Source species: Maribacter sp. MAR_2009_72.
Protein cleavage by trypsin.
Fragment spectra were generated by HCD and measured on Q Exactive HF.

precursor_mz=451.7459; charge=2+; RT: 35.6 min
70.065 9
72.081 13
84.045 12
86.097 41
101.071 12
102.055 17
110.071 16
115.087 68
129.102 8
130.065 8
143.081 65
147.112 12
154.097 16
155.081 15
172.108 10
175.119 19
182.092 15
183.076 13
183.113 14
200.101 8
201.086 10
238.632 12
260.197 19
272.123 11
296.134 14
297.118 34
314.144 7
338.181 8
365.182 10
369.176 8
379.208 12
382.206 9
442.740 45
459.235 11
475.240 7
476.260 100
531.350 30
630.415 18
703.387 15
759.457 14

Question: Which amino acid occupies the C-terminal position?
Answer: R, that is, arginine.

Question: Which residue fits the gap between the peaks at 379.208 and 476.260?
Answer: For a gap of 97.052, the match is proline (P), with residue mass 97.053.

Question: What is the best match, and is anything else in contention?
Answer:
1. QANIPGFR, probability 0.99

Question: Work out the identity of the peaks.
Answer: 476.260 y4; 442.740 parent-H2O^2; 86.097 L/I immonium; 297.118 b3-NH3; 175.119 y1; 155.081 int PG; 703.387 y6; 182.092 b2-H2O; 296.134 b3-H2O; 183.076 b2-NH3; 238.632 y4^2; 84.045 Q-NH3 immonium; 101.071 a1; 379.208 y3; 459.235 y4-NH3; 172.108 a2; 382.206 int NIPG; 70.065 P immonium; 200.101 b2; 314.144 b3
Probably co-isolated: AAEVSAILK (2+, m/z 451.27): 143.081 b2; 147.112 y1; 260.197 y2; 272.123 b3; 531.350 y5; 630.415 y6; 759.457 y7